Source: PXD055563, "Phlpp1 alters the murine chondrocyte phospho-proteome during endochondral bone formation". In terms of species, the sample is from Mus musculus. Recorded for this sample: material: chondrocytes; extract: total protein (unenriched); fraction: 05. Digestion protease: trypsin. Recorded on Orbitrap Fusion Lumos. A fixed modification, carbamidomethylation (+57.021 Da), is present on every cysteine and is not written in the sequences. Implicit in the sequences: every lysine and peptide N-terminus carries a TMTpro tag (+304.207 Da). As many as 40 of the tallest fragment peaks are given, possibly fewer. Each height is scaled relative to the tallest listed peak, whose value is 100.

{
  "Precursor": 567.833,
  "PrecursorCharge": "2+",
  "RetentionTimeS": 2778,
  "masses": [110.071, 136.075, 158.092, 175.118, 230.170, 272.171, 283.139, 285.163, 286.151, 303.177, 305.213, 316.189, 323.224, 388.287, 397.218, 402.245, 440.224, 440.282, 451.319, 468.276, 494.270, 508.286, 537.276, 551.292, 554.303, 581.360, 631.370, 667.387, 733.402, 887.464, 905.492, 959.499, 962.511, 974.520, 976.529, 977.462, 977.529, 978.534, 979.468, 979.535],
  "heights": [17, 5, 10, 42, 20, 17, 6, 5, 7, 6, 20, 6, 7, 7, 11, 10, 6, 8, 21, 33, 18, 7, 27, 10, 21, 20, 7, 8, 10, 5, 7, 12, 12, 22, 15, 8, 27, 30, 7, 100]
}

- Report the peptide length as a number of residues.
  Length: 7 residues.

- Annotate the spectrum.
  175.118 = y1 +R, 303.177 = y2 +Q, 554.303 = y5 +PPG, 667.387 = y6 +I, 468.276 = b1 +Y, 581.360 = b2 +I, 158.092 = y1-NH3, 285.163 = y2-H2O, 286.151 = y2-NH3, 440.224 = y4-NH3, 537.276 = y5-NH3, 440.282 = a1, 283.139 = internal PGQ, 136.075 = imm(Y), 305.213 = tag ion

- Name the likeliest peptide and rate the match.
  * YIPPGQR: 95%

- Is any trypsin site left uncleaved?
  No.

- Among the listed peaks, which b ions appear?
  b1 and b2.

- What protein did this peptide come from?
  Ataxin-2 (Atxn2, O70305), residues 462 to 468.